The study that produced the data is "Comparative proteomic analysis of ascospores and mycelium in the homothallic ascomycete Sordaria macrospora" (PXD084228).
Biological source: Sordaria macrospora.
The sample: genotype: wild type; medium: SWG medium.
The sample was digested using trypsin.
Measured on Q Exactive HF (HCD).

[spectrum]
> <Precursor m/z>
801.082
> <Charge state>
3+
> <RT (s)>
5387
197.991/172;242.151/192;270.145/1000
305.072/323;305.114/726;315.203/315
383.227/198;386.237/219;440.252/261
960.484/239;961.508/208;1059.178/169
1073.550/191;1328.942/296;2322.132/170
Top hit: [Formyl]-IQLGAQIDGFGSIIC[Carbamidomethyl]DTVVAPAK
Estimated probability: 0.40
Not ruled out: another sequence or form 0.60
Peak annotations:
315.203	y3
386.237	y4
960.484	y9
270.145	b2
383.227	b3
440.252	b4
242.151	a2